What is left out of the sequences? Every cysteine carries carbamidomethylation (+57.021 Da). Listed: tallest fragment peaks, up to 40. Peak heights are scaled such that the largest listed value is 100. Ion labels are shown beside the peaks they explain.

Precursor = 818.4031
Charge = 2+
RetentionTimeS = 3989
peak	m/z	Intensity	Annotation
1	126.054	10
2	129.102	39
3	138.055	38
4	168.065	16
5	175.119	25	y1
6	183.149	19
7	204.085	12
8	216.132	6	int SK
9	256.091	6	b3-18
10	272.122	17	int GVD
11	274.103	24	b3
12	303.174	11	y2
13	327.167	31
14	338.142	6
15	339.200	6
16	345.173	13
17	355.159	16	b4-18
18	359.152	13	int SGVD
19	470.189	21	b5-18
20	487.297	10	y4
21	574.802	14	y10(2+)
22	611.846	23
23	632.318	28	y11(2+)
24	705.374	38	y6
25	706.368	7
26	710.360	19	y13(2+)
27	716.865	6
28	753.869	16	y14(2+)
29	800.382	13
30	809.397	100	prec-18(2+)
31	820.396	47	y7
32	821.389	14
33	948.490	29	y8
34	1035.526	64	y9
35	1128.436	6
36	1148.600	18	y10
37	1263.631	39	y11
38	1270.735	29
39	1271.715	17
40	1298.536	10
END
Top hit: ESGVDLSKDSMALQR
Estimated confidence: 99%
Other candidates: n/a
Molecular formula: C66H114N20O26S; Calculated monoisotopic mass: 1634.7934 Da; Mass error: -1.1 ppm; Matched intensity: 64%; Cleavages seen: 12 of 14

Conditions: In terms of species, the sample is from Nematostella vectensis. Protease for the digest: trypsin. Spectra were recorded on Q Exactive using HCD fragmentation.